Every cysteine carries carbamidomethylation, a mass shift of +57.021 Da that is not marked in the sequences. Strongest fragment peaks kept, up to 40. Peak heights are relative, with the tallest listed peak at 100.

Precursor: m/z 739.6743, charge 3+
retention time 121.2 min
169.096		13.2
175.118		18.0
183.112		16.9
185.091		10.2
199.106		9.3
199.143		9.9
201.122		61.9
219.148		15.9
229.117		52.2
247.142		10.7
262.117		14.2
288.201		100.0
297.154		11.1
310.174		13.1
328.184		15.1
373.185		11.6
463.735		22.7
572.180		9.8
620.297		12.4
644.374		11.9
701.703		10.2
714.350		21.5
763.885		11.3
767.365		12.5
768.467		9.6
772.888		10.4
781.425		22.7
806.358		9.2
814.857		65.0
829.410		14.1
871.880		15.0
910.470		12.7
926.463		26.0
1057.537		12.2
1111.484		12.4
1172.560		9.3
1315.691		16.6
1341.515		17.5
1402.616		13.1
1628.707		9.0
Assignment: EVVFNPEDDDFEHQLDLR - secure
Modified residues: none; Error: -0.5 ppm; Matched intensity: 64%; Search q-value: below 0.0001; Source protein: Nucleophosmin 1a (npm1a, A0A671TUQ4); Position in protein: 25-42; Observed mass: 2216.001 Da; Order not fixed by the main ion series: E1-V2, P6-E7, Q14-D16
Peak identities:
- y1, 175.118
- internal VV, 199.143
- a2, 201.122
- internal VF-CO, 219.148
- b2, 229.117
- internal VF, 247.142
- internal FN, 262.117
- y2, 288.201
- b3-H2O, 310.174
- b3, 328.184
- internal PEDDD, 572.180
- y5, 644.374
- y6, 781.425
- y13²⁺, 814.857
- y14²⁺, 871.880
- y7, 910.470
- y8, 1057.537
- y9, 1172.560
- y11, 1402.616
- y13, 1628.707

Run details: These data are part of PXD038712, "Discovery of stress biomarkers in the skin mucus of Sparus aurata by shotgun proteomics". The sample was sourced from Sparus aurata. Recorded for this sample: material: skin mucus; treatment: repeated net-handling. Digest: trypsin. Mass spectrometer used: Q Exactive.